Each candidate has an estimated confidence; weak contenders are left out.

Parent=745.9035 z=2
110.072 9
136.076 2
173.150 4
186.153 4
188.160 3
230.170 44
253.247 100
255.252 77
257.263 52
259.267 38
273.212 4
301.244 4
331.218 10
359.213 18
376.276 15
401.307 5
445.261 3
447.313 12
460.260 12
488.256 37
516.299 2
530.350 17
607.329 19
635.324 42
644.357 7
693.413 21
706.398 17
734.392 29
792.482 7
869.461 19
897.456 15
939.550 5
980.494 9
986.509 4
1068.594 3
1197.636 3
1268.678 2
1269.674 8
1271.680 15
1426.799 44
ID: (+229.16)-EEFVYM(+15.99)AK(+229.16)
Confidence: secure, 99%
PTMs: a TMT 6/10/11-plex tag on the N-terminus, oxidation on M6 and a TMT 6/10/11-plex tag on K8 | Calculated monoisotopic mass: 1489.7892 Da | Explained intensity: 48% | Backbone bonds with an ion: 7 of 7 | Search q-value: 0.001 | Residues whose order the peaks leave open: none
Peak identities:
m/z 136.076: imm(Y)
m/z 230.170: cleaved tag
m/z 331.218: a(1)
m/z 359.213: b(1)
m/z 376.276: y(1)
m/z 447.313: y(2)
m/z 460.260: a(2)
m/z 488.256: b(2)
m/z 530.350: y(3)-CH4SO
m/z 607.329: a(3)
m/z 635.324: b(3)
m/z 693.413: y(4)-CH4SO
m/z 706.398: a(4)
m/z 734.392: b(4)
m/z 792.482: y(5)-CH4SO
m/z 869.461: a(5)
m/z 897.456: b(5)
m/z 939.550: y(6)-CH4SO
m/z 980.494: b(6)-CH4SO
m/z 1068.594: y(7)-CH4SO

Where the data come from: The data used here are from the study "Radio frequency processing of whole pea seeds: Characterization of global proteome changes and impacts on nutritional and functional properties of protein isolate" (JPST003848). Material from Lathyrus oleraceus subsp. oleraceus was analysed. Experimental condition: material: seed protein isolate. Digestion: trypsin. Instrument | Q Exactive.